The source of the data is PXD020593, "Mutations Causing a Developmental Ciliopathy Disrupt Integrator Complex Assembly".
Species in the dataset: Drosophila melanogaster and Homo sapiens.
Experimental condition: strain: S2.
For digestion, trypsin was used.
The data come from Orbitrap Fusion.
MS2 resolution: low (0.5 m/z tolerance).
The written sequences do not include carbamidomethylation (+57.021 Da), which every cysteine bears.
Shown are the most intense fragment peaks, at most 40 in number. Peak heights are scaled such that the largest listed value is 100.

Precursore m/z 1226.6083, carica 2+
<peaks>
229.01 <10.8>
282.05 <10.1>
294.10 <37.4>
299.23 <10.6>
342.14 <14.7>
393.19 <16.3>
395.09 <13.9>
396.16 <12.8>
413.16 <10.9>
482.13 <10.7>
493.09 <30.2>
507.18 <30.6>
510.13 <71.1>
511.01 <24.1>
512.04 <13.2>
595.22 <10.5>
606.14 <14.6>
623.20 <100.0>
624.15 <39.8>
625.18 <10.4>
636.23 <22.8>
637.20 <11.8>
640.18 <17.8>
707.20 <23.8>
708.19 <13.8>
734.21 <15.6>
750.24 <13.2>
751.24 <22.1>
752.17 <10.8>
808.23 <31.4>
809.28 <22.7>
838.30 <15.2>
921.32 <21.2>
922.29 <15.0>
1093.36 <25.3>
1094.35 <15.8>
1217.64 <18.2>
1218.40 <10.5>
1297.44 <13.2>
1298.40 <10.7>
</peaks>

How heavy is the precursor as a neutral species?
Subtract 1.00728 from the m/z and multiply the result by 2: 2451.202 Da.

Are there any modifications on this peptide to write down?
Nope.

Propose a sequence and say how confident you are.
QGLNNLQSTAQGFGDITAENVFK (99%)

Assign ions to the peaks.
- b(6)-NH3, 623.20
- b(5)-NH3, 510.13
- b(6)-NH3 isotope, 624.15
- y(2), 294.10
- y(7), 808.23
- y(4), 507.18
- y(10), 1093.36
- b(5)-NH3 isotope, 511.01
- y(6), 707.20
- y(5), 636.23
- b(7)-NH3, 751.24
- y(8), 921.32
- prec-H2O++, 1217.64
- b(6), 640.18
- y(3), 393.19
- y(10) isotope, 1094.35
- b(8)-NH3, 838.30
- y(8) isotope, 922.29
- b(4)-H2O, 395.09
- y(6) isotope, 708.19
- b(7)-H2O, 750.24
- y(12), 1297.44
- y(5) isotope, 637.20
- b(4), 413.16
- b(7)-NH3 isotope, 752.17
- y(12) isotope, 1298.40
- b(3)-NH3, 282.05